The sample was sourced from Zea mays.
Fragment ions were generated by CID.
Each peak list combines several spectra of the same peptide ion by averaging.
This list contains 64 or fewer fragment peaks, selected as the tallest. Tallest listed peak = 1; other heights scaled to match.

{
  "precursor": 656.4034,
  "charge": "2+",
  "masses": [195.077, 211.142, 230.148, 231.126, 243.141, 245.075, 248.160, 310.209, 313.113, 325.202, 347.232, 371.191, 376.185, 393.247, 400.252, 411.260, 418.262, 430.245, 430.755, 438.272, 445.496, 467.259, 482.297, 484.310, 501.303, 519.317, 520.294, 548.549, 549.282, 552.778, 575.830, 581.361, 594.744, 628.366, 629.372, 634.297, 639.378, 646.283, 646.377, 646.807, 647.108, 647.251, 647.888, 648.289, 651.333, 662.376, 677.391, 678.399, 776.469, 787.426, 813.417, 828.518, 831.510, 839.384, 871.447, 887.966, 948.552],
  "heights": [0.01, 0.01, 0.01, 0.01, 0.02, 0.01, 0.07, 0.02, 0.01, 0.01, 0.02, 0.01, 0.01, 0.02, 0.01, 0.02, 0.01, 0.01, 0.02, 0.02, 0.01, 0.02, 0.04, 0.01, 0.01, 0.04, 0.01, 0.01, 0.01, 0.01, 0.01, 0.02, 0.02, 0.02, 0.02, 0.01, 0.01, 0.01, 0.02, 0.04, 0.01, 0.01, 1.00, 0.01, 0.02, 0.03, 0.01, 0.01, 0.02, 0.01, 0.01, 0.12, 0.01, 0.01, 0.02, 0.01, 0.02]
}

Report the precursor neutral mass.
1310.792 Da, where the mass equals 2 times (m/z − 1.00728).

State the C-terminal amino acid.
The residue is lysine (K).

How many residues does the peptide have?
It has 13 residues.

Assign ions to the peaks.
internal-PL = 211.142; y2-H2O = 230.148; y2-NH3 = 231.126; internal-GGK = 243.141; y2 = 248.160; internal-PLV = 310.209; y3 = 347.232; y4-H2O = 400.252; internal-PLVT = 411.260; y4 = 418.262; b5-NH3 = 467.259; internal-PLVTA = 482.297; y5-H2O = 501.303; y5 = 519.317; b6 = 581.361; precursor-NH3(2+) = 647.888; b7-NH3 = 677.391; b8-NH3 = 776.469; y8 = 828.518; b10-NH3 = 948.552

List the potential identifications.
#1 QLGGKPLVTAVTK, probability 0.99

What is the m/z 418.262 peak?
What appears at m/z 418.262 is y4, namely the last 4 residues (AVTK), charge 1+.